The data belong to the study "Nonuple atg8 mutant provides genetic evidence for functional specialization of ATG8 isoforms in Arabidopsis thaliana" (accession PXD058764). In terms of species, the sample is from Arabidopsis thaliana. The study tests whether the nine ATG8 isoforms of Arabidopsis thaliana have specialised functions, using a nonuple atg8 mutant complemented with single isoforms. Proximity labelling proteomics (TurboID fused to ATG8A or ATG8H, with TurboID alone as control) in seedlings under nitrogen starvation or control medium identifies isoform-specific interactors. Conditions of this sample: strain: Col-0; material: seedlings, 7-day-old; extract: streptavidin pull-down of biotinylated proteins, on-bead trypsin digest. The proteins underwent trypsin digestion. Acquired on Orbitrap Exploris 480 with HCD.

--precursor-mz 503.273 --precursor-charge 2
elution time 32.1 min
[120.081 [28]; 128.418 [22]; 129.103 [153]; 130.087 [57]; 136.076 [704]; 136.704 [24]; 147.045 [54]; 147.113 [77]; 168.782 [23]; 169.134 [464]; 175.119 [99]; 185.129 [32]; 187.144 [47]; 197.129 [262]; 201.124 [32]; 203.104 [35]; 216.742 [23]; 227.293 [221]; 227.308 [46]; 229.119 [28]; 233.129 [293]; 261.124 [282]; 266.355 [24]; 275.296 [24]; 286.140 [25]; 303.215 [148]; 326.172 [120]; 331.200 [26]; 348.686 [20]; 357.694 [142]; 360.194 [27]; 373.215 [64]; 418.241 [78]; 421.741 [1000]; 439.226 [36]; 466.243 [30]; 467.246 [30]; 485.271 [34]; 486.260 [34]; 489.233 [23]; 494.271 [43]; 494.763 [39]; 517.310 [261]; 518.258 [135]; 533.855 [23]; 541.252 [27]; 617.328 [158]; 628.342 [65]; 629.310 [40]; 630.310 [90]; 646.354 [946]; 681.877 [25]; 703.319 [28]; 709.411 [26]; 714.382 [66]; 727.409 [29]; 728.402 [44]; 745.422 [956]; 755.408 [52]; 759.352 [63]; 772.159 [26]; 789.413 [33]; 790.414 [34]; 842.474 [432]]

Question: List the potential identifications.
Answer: YPVEVDRK
Match probability: 0.99
Other candidates: none found

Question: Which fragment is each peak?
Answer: 421.74 y7++; 745.42 y6; 646.35 y5; 136.08 Y immonium; 169.13 internal-PV-CO; 842.47 y7; 233.13 a2; 261.12 b2; 197.13 internal-PV; 517.31 y4; 129.10 y1-H2O; 303.22 y2; 326.17 internal-PVE; 418.24 y3; 147.11 y1; 628.34 y5-H2O; 373.22 y6++; 130.09 y1-NH3; 728.40 y6-NH3; 494.27 precursor-H2O++; 494.76 precursor-NH3++; 201.12 internal-VE-CO; 727.41 y6-H2O; 229.12 internal-VE; 360.19 b3; 489.23 b4

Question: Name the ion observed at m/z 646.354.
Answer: m/z 646.354: y5, the last 5 residues (EVDRK), charge 1+.